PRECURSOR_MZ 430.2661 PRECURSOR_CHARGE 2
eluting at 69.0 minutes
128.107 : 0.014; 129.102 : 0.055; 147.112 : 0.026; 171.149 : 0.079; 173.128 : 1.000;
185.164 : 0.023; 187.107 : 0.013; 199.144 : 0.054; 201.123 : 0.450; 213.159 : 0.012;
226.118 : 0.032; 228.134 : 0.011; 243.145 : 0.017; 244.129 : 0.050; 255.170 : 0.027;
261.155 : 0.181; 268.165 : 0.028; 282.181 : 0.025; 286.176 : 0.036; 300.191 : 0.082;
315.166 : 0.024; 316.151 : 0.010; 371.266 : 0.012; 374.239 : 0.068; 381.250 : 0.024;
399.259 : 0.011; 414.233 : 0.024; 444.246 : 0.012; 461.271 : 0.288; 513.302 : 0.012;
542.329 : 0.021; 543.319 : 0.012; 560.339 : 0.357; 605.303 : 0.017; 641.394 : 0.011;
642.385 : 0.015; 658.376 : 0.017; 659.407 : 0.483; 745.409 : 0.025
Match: SLVVSLNK (99%)
Molecular formula: C38H70N10O12
Calculated monoisotopic mass: 858.5175 Da
Mass error: +0.2 ppm
Bond coverage: 6 of 7
Neutral mass: 858.518 Da
Explained peaks:
128.107 : 0.014 <n/a>; 129.102 : 0.055 <y1-H2O>; 147.112 : 0.026 <y1>; 171.149 : 0.079 <internal VV-CO>; 173.128 : 1.000 <a2>;
185.164 : 0.023 <internal LV-CO>; 187.107 : 0.013 <internal VS>; 199.144 : 0.054 <internal VV>; 201.123 : 0.450 <b2>; 213.159 : 0.012 <internal LV>;
226.118 : 0.032 <n/a>; 228.134 : 0.011 <internal LN>; 243.145 : 0.017 <y2-H2O>; 244.129 : 0.050 <y2-NH3>; 255.170 : 0.027 <n/a>;
261.155 : 0.181 <y2>; 268.165 : 0.028 <internal VVS-H2O>; 282.181 : 0.025 <b3-H2O>; 286.176 : 0.036 <internal VVS>; 300.191 : 0.082 <b3>;
315.166 : 0.024 <internal SLN>; 316.151 : 0.010 <n/a>; 371.266 : 0.012 <a4>; 374.239 : 0.068 <y3>; 381.250 : 0.024 <b4-H2O>;
399.259 : 0.011 <b4>; 414.233 : 0.024 <internal VSLN>; 444.246 : 0.012 <y4-NH3>; 461.271 : 0.288 <y4>; 513.302 : 0.012 <n/a>;
542.329 : 0.021 <y5-H2O>; 543.319 : 0.012 <n/a>; 560.339 : 0.357 <y5>; 605.303 : 0.017 <n/a>; 641.394 : 0.011 <y6-H2O>;
642.385 : 0.015 <y6-NH3>; 658.376 : 0.017 <n/a>; 659.407 : 0.483 <y6>; 745.409 : 0.025 <n/a>

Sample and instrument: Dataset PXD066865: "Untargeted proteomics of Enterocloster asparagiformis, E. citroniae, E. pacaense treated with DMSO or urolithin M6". Experimental condition: material: cell lysate; treatment: vehicle (DMSO); time: 4 h. Enzymatic digestion was performed using trypsin. Acquisition was done on Orbitrap Fusion.